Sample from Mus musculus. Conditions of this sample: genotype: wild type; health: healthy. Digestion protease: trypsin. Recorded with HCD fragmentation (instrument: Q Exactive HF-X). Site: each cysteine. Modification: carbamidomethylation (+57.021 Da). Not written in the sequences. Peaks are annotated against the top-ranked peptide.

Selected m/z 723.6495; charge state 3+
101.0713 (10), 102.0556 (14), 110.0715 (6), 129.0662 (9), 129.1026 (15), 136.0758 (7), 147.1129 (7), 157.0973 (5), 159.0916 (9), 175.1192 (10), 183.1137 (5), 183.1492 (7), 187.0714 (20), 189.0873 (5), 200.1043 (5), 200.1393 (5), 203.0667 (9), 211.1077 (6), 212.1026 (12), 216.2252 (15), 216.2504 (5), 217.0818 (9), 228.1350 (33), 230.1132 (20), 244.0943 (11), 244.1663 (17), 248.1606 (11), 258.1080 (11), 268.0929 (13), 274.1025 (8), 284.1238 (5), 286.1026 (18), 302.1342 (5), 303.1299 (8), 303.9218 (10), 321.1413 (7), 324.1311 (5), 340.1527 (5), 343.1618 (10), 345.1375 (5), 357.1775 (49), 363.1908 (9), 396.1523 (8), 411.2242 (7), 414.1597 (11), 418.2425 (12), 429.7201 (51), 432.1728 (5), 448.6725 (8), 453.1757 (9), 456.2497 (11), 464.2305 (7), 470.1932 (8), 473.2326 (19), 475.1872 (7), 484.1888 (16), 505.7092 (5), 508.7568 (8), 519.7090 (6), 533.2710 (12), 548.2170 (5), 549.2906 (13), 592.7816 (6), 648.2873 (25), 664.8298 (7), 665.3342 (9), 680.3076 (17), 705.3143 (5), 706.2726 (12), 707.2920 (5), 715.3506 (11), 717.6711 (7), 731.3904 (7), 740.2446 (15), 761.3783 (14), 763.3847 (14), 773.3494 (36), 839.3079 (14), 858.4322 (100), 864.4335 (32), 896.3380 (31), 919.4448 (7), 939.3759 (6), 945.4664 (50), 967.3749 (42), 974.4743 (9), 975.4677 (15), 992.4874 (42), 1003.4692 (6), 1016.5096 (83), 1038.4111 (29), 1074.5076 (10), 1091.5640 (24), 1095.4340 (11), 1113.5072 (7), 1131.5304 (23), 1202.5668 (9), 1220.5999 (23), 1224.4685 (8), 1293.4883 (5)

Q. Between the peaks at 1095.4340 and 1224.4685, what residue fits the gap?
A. The observed gap, 129.0345, agrees with the residue mass of glutamate (E), 129.0426.

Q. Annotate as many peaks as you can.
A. 858.4322: y8+, 429.7201: y8++, 945.4664: y9+, 967.3749: b10+, 228.1350: VGA internal, 896.3380: b9+, 1038.4111: b11+, 648.2873: y6+, 1131.5304: y11+, 187.0714: b2+, 473.2326: y9++, 484.1888: b10++, 740.2446: b7+, 129.1026: VG-CO internal, 761.3783: y7+, 839.3079: b8+, 102.0556: Imm-E, 533.2710: y5+, 418.2425: y4+, 1095.4340: b12+, 258.1080: AGE internal, 715.3506: y15++, 1074.5076: y10+, 175.1192: y1+, 343.1618: DVGA internal, 101.0713: GA-CO internal, 217.0818: ES internal, 1202.5668: y12+, 453.1757: b4+, 129.0662: GA internal, 1224.4685: b13+, 274.1025: GES internal, 448.6725: b9++, 475.1872: b10-H2O++, 1113.5072: y11-H2O+, 464.2305: y9-H2O++, 519.7090: b11++, 939.3759: a10+, 110.0715: Imm-H, 592.7816: y12-H2O++, 345.1375: AGES internal, 157.0973: VG internal, 189.0873: ES-CO internal, 200.1043: GAA internal, 548.2170: b12++, 1293.4883: b14-H2O+, 324.1311: b3+

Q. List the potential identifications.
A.
- DAHEN[+0.9840]GDVGAAGESPLDDTAAR	probable

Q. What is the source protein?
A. Golgi-associated PDZ and coiled-coil motif-containing protein (Gopc, Q8BH60), residues 429 to 450.

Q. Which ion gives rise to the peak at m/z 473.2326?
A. The m/z 473.2326 peak is y9++, meaning the last 9 residues (SPLDDTAAR), charge 2+.